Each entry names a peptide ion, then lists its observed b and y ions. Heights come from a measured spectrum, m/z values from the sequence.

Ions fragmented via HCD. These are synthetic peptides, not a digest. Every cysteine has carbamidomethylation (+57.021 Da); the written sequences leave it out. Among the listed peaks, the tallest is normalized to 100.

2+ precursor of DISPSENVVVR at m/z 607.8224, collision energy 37
175.119   29 [y1]
229.118   59 [b2]
274.187   13 [y2]
316.150   9 [b3]
373.256   26 [y3]
401.725   1 [y7++]
413.203   1 [b4]
450.251   51 [y8++]
472.324   16 [y4]
493.767   5 [y9++]
586.367   45 [y5]
715.410   35 [y6]
802.442   93 [y7]
899.495   100 [y8]
986.527   52 [y9]

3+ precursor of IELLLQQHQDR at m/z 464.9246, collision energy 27
175.119   7 [y1]
243.134   52 [b2]
278.135   1 [y4++]
290.146   4 [y2]
342.165   1 [y5++]
356.218   13 [b3]
406.194   8 [y6++]
418.204   10 [y3]
462.736   50 [y7++]
469.302   2 [b4]
519.278   44 [y8++]
555.263   20 [y4]
575.820   100 [y9++]
582.386   1 [b5]
640.341   47 [y10++]
683.322   19 [y5]
811.381   22 [y6]
924.465   18 [y7]
1037.549   4 [y8]

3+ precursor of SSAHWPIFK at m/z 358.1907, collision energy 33
147.113   65 [y1]
175.071   11 [b2]
252.663   5 [y4++]
294.181   100 [y2]
383.167   12 [b4]
407.265   12 [y3]
414.232   24 [y6++]
449.750   2 [y7++]
493.266   3 [y8++]
504.318   60 [y4]
569.247   4 [b5]
666.299   3 [b6]
690.397   31 [y5]
827.456   3 [y6]